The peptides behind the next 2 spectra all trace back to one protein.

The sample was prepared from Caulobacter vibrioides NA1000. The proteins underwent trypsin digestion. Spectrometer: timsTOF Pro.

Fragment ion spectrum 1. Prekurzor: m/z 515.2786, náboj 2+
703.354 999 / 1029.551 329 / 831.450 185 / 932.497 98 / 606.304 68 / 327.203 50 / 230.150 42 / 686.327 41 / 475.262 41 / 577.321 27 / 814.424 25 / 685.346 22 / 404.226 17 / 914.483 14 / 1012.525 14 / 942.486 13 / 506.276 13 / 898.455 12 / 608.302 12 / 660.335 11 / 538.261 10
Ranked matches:
1) PTKPMATQR (99%)
Labelled peaks: 404.226: y(3), 475.262: y(4), 606.304: y(5), 703.354: y(6), 831.450: y(7), 932.497: y(8), 327.203: b(3), 685.346: y(6)-H2O, 686.327: y(6)-NH3, 814.424: y(7)-NH3, 914.483: y(8)-H2O, 506.276: parent-H2O(2+), 1029.551: parent, 230.150: TK internal

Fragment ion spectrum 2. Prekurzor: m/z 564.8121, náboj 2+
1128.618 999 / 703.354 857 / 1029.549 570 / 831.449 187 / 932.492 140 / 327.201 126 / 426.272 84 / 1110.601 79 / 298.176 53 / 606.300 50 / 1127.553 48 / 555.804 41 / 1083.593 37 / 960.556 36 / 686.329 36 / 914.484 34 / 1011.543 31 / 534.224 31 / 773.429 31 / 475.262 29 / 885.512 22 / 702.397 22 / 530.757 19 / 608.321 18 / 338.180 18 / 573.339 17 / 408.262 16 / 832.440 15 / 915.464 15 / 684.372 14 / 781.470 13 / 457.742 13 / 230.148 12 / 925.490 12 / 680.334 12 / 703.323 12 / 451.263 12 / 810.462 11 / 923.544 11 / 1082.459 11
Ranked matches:
1) VPTKPMATQR (99%)
Labelled peaks: 475.262: y(4), 606.300: y(5), 703.354: y(6), 831.449: y(7), 932.492: y(8), 1029.549: y(9), 298.176: b(3), 426.272: b(4), 686.329: y(6)-NH3, 914.484: y(8)-H2O, 915.464: y(8)-NH3, 457.742: y(8)-H2O(2+), 1011.543: y(9)-H2O, 408.262: b(4)-H2O, 555.804: parent-H2O(2+), 1128.618: parent, 230.148: TK internal, 327.201: PTK internal

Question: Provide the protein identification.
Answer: NADP-dependent malic enzyme (CCNA_03663, A0A0H3CFK2).

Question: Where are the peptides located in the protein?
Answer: VPTKPMATQR (34-43), PTKPMATQR (35-43).

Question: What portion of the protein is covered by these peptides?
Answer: The coverage comes to 10 of 766 residues, or 1%.